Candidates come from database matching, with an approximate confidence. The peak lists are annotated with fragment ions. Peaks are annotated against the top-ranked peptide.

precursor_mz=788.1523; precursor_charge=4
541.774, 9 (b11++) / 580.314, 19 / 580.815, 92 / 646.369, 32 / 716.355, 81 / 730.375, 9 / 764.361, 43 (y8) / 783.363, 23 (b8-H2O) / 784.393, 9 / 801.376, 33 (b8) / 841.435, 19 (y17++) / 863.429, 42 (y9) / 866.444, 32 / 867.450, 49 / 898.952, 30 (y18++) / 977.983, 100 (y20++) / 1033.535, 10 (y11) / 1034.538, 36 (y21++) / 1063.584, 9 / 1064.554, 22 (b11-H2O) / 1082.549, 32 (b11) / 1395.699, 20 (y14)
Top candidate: ESGGDNKLPLAISADGKTPHQAVVTAMDAAGK - 0.90
Modified residues: none
Elemental formula: C133H221N39O47S
Calculated monoisotopic mass: 3148.5823 Da
Mass error: -0.7 ppm
Explained intensity: 56%
Cleavages seen: 9 of 31
From protein: ExbD/TolR family protein (PP_1899, Q88LN0)
Position in protein: 95-126
Taxon: Pseudomonas putida
Precursor neutral mass: 3148.580 Da
Residues the ladder does not order: E1-L8, P9-A11, S13-A14, G16-T18, P19-Q21, A22-V23, T25-K32

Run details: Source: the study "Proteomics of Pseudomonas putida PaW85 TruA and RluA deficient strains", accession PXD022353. Sample source (organism): Pseudomonas putida KT2440. Recorded for this sample: strain: PaW85 (KT2440 isogenic); material: whole cells; genotype: rluA deletion; medium: M9 glucose + casamino acids; time: mid-log phase. Digestion: trypsin. Which instrument? LTQ Orbitrap XL.